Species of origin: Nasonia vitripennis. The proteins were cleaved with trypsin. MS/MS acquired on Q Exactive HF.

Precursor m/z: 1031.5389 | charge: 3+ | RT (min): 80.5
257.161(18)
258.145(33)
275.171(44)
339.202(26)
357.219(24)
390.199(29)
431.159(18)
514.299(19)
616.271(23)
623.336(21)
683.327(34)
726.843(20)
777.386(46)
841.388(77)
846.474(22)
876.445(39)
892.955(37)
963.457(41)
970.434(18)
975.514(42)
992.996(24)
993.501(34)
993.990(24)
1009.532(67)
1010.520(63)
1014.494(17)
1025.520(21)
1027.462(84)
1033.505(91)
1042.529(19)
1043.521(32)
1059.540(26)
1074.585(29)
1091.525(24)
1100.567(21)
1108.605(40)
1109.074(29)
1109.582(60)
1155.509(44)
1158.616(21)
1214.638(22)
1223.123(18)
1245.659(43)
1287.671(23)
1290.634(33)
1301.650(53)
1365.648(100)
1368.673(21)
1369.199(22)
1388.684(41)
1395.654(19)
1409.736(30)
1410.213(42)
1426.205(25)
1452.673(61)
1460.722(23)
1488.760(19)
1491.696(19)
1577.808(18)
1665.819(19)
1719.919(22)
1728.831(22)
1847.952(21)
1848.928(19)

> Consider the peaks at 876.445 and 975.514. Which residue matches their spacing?
The observed gap, 99.069, agrees with the residue mass of valine (V), 99.068.

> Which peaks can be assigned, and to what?
y2: 275.171
y3: 390.199
y7: 846.474
y8: 1009.532
y9: 1108.605
y10: 1245.659
y10^2: 623.336
y18^2: 1059.540
y19^2: 1109.074
y20^2: 1158.616
y21^2: 1223.123
y23^2: 1368.673
y24^2: 1426.205
b3: 357.219
b6: 777.386
b7: 876.445
b8: 975.514
b9: 1074.585
b11: 1290.634
b16: 1847.952
b17^2: 992.996
b18^2: 1042.529
b24^2: 1409.736
y2-H2O: 257.161
y2-NH3: 258.145
y15-H2O^2: 892.955
y19-NH3^2: 1100.567
y21-NH3^2: 1214.638
b3-H2O: 339.202
precursor-H2O^3: 1025.520
b17^2+i: 993.501
y19^2+i: 1109.582

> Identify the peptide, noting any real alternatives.
KIDYQEVVVSEVTDELHVYTQKVDQK, highly likely

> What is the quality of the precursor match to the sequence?
Theory gives m/z 1031.5311; the error is then +7.6 ppm.

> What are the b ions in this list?
b3, b6, b7, b8, b9, b11, b16, b17, b18 and b24.

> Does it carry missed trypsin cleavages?
No cut occurred after K1 and K22, so the count is 2.